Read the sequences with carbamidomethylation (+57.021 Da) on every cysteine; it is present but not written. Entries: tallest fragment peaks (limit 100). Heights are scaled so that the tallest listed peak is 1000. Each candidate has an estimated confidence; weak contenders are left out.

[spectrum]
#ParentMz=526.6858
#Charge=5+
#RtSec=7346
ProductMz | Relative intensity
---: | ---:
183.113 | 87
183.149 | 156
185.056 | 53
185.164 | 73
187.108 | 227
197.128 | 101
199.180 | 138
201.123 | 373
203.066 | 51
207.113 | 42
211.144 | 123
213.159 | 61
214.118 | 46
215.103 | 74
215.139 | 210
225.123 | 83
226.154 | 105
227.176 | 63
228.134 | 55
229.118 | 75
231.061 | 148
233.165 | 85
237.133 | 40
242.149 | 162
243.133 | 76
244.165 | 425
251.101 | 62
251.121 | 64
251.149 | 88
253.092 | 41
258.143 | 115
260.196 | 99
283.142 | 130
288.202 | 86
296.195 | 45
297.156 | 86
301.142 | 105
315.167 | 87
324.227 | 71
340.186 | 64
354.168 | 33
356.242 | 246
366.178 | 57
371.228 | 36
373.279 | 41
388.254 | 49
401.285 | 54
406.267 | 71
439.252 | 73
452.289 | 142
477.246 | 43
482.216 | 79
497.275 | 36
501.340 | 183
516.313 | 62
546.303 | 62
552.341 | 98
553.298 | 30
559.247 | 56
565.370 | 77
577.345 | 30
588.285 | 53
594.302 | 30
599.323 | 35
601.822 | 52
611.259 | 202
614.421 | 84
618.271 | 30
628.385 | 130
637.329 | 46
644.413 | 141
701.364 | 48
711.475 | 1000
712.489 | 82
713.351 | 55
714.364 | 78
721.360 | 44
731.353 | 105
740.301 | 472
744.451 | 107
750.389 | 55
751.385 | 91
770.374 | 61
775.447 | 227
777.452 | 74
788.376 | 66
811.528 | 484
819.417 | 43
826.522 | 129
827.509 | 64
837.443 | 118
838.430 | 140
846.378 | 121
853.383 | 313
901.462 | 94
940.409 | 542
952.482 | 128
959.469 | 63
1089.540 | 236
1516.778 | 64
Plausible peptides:
#1 LSDKAESLGLVNSIIHDAGHTQVPK, probability 90%
Precursor mass error: +2.1 ppm
Matched intensity: 18%
Bonds covered: 10 of 24
From protein: peptidyl-tRNA hydrolase (G4VFP2)
Protein's organism: Schistosoma mansoni
Precursor neutral mass: 2628.393 Da
Order not shown by the fragments: L1-S2, D3-A5, E6-S7, L8-G9, L10-V11, N12-I14, A18-V23, P24-K25
Ion assignments: [(183.11, "b2-H2O+"), (201.12, "b2+"), (226.15, "y2-H2O+"), (244.17, "y2+"), (258.14, "b5++"), (366.18, "b7++"), (497.28, "b5-H2O+"), (601.82, "y11++"), (713.35, "b7-H2O+"), (731.35, "b7+"), (750.39, "y14-NH3++"), (837.44, "y8+"), (901.46, "b9+"), (952.48, "y9+"), (1089.54, "y10+"), (1516.78, "y14+")]

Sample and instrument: Origin (species): Schistosoma mansoni. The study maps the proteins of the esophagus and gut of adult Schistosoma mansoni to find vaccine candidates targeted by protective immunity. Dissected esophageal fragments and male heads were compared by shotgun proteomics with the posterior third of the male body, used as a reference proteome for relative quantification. Conditions of this sample: material: male posterior third (back end); time: adult, 45 days after mouse infection; sex: male. The peptides come from proteins digested with trypsin.